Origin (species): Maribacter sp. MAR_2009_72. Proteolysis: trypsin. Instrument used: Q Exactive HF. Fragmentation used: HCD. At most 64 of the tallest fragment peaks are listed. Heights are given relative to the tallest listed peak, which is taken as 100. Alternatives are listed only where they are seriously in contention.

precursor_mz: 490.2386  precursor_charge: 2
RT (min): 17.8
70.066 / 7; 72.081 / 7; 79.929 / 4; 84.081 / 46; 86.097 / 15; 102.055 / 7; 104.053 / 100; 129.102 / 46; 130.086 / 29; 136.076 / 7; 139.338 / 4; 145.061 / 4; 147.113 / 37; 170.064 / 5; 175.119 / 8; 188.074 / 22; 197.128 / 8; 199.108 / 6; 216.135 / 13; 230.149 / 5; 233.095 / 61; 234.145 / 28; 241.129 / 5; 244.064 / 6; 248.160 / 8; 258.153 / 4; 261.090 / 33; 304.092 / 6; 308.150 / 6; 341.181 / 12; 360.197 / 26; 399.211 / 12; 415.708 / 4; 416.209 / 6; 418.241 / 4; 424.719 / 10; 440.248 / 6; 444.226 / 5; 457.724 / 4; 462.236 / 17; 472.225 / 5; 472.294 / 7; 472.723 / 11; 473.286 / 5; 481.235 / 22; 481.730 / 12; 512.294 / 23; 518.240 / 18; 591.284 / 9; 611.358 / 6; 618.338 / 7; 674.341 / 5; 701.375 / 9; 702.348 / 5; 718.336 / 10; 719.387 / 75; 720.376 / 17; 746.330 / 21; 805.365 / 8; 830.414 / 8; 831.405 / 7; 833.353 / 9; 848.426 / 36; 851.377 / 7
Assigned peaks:
ion	m/z
y1	147.11
y2	234.15
y4	462.24
y5	618.34
y6	719.39
y6^2	360.20
y7	848.43
y7^2	424.72
b2	261.09
b4	518.24
b5^2	308.15
b6	746.33
b7	833.35
y1-18	129.10
y1-17	130.09
y2-18	216.14
y4-18	444.23
y6-18	701.38
y7-18	830.41
y7-17	831.41
y7-18^2	415.71
y7-17^2	416.21
a2	233.10
a6	718.34
a7	805.37
parent-18^2	481.24
parent-17^2	481.73
imm(P)	70.07
imm(K-17)	84.08
imm(E)	102.06
imm(M)	104.05
Candidates:
1. METRPMSK - 0.99
Mods: none
Formula: C39H70N12O13S2
Mass error: -0.0 ppm
Cleavages seen: 7 of 7
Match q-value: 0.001
Measured neutral mass: 978.463 Da